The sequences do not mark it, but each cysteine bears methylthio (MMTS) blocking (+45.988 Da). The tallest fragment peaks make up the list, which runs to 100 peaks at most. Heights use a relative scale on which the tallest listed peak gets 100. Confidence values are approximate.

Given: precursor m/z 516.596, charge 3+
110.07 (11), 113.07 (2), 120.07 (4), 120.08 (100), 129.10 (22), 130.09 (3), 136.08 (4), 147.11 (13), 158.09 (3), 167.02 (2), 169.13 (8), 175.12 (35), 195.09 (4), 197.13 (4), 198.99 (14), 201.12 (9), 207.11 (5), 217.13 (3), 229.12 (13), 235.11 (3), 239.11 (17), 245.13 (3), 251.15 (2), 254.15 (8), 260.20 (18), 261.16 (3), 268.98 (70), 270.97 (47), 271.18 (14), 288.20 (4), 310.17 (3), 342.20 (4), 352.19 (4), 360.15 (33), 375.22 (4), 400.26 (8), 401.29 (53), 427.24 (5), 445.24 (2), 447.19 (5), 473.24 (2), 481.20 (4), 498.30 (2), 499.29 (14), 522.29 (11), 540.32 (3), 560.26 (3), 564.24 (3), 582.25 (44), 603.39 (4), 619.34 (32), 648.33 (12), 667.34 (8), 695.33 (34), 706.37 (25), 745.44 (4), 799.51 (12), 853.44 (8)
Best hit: THLDDIFSPFDLK
ID confidence: 0.99
Modified residues: none
Theoretical neutral mass: 1546.7668 Da
Explained intensity: 56%
Source protein: RNA cytidine acetyltransferase (KRE33, P53914)
Measured neutral mass: 1546.766 Da
Annotation: 110.07 -> immonium H; 120.08 -> immonium F; 129.10 -> y1-H2O; 130.09 -> y1-NH3; 147.11 -> y1; 201.12 -> internal-LD-CO; 207.11 -> internal-FS-CO; 217.13 -> internal-PF-CO; 229.12 -> internal-LD; 235.11 -> internal-FS; 239.11 -> b2; 245.13 -> internal-PF; 251.15 -> internal-HL; 260.20 -> y2; 310.17 -> y5++; 352.19 -> b3; 360.15 -> internal-PFD; 375.22 -> y3; 445.24 -> internal-IFSP; 447.19 -> internal-SPFD; 473.24 -> internal-PFDL; 481.20 -> internal-HLDD; 522.29 -> y4; 564.24 -> b5-H2O; 582.25 -> b5; 619.34 -> y5; 667.34 -> a6; 695.33 -> b6; 706.37 -> y6; 853.44 -> y7

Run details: The biological material was derived from Saccharomyces cerevisiae. Experimental condition: material: whole cell lysate, affinity pulldown eluate; medium: YPD; time: mid-exponential phase. Digestion protease: trypsin. Instrument = Q Exactive.